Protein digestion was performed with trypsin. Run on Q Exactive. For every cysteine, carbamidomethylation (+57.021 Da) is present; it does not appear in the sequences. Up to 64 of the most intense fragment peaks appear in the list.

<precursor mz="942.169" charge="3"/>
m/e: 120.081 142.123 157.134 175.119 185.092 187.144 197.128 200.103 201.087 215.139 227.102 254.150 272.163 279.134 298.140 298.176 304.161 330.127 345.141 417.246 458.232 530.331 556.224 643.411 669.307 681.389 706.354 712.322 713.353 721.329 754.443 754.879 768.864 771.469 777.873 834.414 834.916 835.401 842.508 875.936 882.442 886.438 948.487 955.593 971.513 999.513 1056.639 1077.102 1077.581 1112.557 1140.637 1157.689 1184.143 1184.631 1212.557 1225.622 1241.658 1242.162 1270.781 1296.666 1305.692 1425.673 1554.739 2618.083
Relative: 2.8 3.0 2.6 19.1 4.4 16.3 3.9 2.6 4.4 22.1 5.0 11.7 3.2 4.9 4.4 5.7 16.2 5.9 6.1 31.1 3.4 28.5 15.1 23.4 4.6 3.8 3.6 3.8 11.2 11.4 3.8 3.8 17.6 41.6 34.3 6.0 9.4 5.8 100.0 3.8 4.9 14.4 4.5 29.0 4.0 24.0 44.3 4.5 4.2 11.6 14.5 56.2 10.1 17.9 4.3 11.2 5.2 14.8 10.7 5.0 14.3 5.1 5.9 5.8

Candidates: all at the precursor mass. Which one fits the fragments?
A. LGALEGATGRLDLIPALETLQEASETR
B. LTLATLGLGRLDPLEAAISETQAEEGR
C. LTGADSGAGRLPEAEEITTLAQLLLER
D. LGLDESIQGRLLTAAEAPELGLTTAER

C
How many b and y ions does each candidate match? 1 for A, 3 for B, 26 for C and 3 for D.

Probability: 0.99
Annotation: 175.119: y1, 304.161: y2, 417.246: y3, 530.331: y4, 643.411: y5, 771.469: y6, 842.508: y7, 955.593: y8, 1056.639: y9, 1157.689: y10, 1270.781: y11, 1140.637: y21^2, 1184.143: y22^2, 1241.658: y23^2, 1305.692: y25^2, 215.139: b2, 272.163: b3, 458.232: b5, 886.438: b10, 999.513: b11, 1225.622: b13, 1296.666: b14, 713.353: b15^2, 1554.739: b16, 777.873: b16^2, 834.414: b17^2, 754.443: y6-NH3, 197.128: b2-H2O, 254.150: b3-H2O, 712.322: b9-H2O, 768.864: b16-H2O^2, 875.936: b18-H2O^2, 187.144: a2, 200.103: AQ internal, 201.087: EA internal, 227.102: PE internal, 298.140: PEA internal, 330.127: EAE internal, 345.141: TGAD internal, 556.224: PEAEE internal, 669.307: PEAEEI internal, 834.916: b17^2 iso1, 1184.631: y22^2 iso1, 1242.162: y23^2 iso1